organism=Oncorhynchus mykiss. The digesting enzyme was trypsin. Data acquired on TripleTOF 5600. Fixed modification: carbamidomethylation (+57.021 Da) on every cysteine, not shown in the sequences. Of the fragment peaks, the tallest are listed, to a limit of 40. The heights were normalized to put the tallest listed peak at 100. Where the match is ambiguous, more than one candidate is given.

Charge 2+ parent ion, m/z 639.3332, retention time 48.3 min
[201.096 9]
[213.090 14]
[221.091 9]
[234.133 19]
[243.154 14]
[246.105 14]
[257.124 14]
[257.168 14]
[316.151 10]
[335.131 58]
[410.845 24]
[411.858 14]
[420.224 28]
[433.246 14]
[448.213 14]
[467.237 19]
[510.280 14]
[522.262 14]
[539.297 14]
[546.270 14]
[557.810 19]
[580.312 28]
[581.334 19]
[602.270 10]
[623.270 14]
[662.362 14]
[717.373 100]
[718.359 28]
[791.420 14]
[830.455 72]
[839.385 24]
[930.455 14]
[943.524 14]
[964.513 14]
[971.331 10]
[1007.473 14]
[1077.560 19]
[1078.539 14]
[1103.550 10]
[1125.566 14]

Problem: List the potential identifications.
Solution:
1) YGNIIHLYER - 0.99

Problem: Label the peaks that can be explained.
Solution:
| m/z | ion |
|---|---|
| 221.091 | b2 |
| 335.131 | b3 |
| 420.224 | a4 |
| 448.213 | b4 |
| 557.810 | y9++ |
| 580.312 | y4 |
| 717.373 | y5 |
| 830.455 | y6 |
| 943.524 | y7 |
| 1103.550 | b9 |

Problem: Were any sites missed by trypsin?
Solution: Count: 0.

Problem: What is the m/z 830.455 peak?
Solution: Peak at m/z 830.455, assigned y6: the last 6 residues (IHLYER), charge 1+.